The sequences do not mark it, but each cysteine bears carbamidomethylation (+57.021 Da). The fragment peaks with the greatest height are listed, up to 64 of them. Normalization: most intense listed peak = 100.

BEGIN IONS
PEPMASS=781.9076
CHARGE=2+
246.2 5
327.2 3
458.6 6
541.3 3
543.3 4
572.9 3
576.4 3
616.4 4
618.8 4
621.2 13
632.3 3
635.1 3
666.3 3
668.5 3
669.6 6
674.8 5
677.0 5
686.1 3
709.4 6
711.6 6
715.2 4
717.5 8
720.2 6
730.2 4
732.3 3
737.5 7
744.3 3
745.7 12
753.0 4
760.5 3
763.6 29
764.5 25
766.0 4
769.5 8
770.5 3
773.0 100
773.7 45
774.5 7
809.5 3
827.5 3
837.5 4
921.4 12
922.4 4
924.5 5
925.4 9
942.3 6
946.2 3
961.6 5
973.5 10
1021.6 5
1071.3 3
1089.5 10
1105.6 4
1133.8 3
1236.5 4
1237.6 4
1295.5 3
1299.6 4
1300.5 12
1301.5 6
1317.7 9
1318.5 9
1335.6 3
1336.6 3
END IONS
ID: QVVTDVGKDYPDVK (confidence 99%)
Mods: none
Formula: C69H111N17O24
Monoisotopic mass: 1561.7988 Da
Error: +1.2 ppm
Bonds covered: 8 of 13
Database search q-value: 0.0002
Protein match: 3-isopropylmalate dehydrogenase (KP509_37G068000, A0A8T2Q8P5)
Location: 268-281
Protein's organism: Ceratopteris richardii
Stretches of unproven order: Q1-V2, T4-D5, G7-K8, P11-D12, V13-K14
Peak labels: 773.0 is p-H2O^2, 773.7 is p-NH3^2, 621.2 is y5, 921.4 is y8, 1300.5 is b12-NH3, 925.4 is b9-NH3, 1318.5 is y12-NH3, 1317.7 is b12 or y12-H2O, 1301.5 is b12-NH3 isotope, 942.3 is b9, 924.5 is b9-H2O, 246.2 is y2, 543.3 is b5, 922.4 is y8 isotope, 1236.5 is y11, 1105.6 is b10, 1299.6 is b12-H2O, 618.8 is y11^2, 327.2 is b3, 809.5 is b8-H2O, 827.5 is b8, 1335.6 is y12

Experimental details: Species sampled: Ceratopteris richardii. Experimental condition: run type: fraction series; material: frond extract; extract: native extract, size exclusion chromatography. The sample was digested using trypsin. Spectra from Orbitrap Fusion. Fragment tolerance: 0.5 m/z.